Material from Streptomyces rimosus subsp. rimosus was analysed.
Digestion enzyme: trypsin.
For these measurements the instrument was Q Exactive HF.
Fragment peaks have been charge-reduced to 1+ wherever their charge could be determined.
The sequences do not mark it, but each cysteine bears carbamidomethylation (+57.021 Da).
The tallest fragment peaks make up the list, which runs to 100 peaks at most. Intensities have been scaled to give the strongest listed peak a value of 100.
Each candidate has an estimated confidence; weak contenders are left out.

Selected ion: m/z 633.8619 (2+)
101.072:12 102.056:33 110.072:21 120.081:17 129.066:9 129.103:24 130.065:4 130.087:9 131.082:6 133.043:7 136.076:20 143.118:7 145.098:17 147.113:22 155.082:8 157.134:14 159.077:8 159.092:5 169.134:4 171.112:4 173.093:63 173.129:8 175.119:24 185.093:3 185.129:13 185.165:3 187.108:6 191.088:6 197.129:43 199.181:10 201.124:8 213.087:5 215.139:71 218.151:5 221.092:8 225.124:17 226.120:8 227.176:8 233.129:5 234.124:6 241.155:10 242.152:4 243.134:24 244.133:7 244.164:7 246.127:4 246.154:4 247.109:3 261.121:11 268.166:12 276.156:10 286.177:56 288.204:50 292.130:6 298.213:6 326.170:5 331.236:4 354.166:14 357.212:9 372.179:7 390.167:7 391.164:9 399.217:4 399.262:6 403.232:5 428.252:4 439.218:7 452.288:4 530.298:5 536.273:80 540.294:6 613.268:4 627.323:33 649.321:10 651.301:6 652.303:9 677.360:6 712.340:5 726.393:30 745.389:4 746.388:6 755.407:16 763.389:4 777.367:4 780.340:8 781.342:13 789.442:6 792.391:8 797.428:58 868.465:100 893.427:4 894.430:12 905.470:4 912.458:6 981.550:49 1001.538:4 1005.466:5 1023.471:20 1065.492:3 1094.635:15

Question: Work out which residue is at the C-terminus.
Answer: R (arginine).

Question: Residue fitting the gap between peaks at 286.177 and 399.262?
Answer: The spacing of 113.085 matches leucine or isoleucine (L/I), whose residue mass is 113.084.

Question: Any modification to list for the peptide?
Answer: No modifications to list.

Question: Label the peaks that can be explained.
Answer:
ion	m/z
y1 +R	175.119
y2 +L	288.204
y3 +D	403.232
y4 +H	540.294
y5 +S	627.323
y6 +V	726.393
y7 +A	797.428
y7(2+)	399.217
y8 +A	868.465
y9 +L	981.550
y10 +L	1094.635
b2 +TA	173.093
b3 +L	286.177
b4 +L	399.262
b2-H2O	155.082
b3-H2O	268.166
b5-H2O	452.288
a2	145.098
int(AAV)	242.152
int(ALL)	298.213
imm(H)	110.072

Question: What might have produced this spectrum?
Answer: TALLAAVSHDLR [very strong]

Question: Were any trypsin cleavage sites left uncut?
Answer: No site was missed.

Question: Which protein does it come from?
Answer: histidine kinase (kdpD2, A0ABY3YWL3), residues 624 to 635.

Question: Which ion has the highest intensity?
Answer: m/z 868.465 represents y8, namely the last 8 residues (AAVSHDLR), charge 1+.

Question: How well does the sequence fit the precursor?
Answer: That is an error of 0.0 ppm, since the calculated m/z is 633.8619.